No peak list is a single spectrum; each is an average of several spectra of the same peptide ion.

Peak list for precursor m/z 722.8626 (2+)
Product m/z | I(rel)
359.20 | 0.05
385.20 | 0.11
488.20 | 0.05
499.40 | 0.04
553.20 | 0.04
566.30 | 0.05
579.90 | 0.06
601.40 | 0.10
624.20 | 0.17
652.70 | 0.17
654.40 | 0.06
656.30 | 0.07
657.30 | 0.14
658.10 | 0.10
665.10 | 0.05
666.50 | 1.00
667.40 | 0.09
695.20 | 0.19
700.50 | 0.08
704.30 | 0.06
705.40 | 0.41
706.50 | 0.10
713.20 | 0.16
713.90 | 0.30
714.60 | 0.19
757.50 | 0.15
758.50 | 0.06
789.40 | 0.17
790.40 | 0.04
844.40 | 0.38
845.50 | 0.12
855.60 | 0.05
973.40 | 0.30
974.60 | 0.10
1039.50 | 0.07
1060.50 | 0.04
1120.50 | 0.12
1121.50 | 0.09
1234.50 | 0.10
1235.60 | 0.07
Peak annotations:
385.20  y3
499.40  y4
700.50  y6
757.50  y7
844.40  y8
973.40  y9
1120.50  y10
1234.50  y11
666.50  y12^2
601.40  b5
1060.50  b10
657.30  y12-H2O^2
713.90  precursor-H2O^2
714.60  precursor-NH3^2
758.50  y7 13C
845.50  y8 13C
974.60  y9 13C
1121.50  y10 13C
1235.60  y11 13C
First choice: IPNFESGSNNPIR
Chance of being right: 99%
Modifications: none
Intensity explained: 61%
Backbone bonds with an ion: 9 of 12
Protein: Low-density lipoprotein receptor-related protein 2 (Lrp2, P98158)
Protein positions: 4122-4134
Protein's organism: Rattus norvegicus

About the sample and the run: Species: Rattus norvegicus. These are CID spectra. The fragment scans are low resolution (about ±0.5 m/z).